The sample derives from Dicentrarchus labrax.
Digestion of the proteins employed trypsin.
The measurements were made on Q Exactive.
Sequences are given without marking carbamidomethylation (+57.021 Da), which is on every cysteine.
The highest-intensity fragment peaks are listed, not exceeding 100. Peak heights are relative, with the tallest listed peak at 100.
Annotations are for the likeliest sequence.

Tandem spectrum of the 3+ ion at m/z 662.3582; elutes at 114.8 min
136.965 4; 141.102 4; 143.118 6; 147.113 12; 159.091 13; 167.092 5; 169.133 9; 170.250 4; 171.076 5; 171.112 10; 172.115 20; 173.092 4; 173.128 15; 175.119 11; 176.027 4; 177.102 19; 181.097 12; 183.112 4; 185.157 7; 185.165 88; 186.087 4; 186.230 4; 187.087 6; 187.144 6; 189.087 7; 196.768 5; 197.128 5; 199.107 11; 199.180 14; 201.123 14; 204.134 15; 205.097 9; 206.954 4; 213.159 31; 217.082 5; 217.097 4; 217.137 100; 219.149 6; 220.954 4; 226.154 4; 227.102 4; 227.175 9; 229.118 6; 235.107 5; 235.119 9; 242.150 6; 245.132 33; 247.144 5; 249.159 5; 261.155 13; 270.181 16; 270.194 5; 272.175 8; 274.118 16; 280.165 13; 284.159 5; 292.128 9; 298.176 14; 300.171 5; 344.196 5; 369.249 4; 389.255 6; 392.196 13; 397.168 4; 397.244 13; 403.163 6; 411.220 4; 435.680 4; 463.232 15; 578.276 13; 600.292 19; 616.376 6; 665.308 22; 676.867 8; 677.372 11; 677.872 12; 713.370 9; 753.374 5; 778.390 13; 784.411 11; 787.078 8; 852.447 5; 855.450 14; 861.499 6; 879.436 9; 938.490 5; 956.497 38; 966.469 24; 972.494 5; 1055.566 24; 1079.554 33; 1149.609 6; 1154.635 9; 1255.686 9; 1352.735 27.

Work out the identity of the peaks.
147.113 (y1); 204.134 (y2); 463.232 (y4); 600.292 (y5); 713.370 (y6); 784.411 (y7); 855.450 (y8); 956.497 (y9); 1055.566 (y10); 1154.635 (y11); 1255.686 (y12); 1352.735 (y13); 676.867 (y13++); 213.159 (b2); 270.181 (b3); 938.490 (y9-H2O); 185.165 (a2); 274.118 (GFS-H2O internal); 280.165 (PTV-H2O internal); 292.128 (GFS internal); 298.176 (PTV internal); 397.168 (HCV internal); 397.244 (PTVV internal); 677.372 (y13++ isotope); 677.872 (y13++ 2nd isotope)

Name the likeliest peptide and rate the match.
1) VLGFSEPTVVTAALHCVGK (high)

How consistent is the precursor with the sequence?
The m/z calculates to 662.3557, so the error is +3.8 ppm.